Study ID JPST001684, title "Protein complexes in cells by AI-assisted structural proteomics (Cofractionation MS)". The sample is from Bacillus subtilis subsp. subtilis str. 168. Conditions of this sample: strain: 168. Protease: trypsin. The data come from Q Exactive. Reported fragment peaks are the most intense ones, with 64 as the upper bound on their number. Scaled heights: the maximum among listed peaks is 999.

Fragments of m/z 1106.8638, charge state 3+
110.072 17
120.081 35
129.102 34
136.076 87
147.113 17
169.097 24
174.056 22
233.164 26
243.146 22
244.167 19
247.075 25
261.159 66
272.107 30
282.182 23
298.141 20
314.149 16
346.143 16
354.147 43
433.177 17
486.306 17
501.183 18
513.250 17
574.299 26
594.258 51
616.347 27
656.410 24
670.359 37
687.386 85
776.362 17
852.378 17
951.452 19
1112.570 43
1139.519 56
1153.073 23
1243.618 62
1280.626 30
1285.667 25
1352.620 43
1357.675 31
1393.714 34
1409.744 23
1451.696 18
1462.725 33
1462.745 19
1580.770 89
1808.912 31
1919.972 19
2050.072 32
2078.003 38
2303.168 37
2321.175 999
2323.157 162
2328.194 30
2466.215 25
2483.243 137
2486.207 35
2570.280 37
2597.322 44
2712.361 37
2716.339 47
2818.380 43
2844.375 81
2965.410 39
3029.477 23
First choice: YW[+3.9949]M[+15.9949]TFNEINVVLHAPFTGGGLVFEEGENK
Certainty: possible, 40%
Observed mass: 3317.570 Da
Fragment annotation: 147.11 = y1, 261.16 = y2, 852.38 = y7, 951.45 = y8, 1580.77 = y15, 2570.28 = y24, 1285.67 = y24(2+), 2818.38 = y26, 2965.41 = y27, 354.15 = b2, 501.18 = b3, 129.10 = y1-H2O, 243.15 = y2-H2O, 110.07 = imm. H, 120.08 = imm. F, 136.08 = imm. Y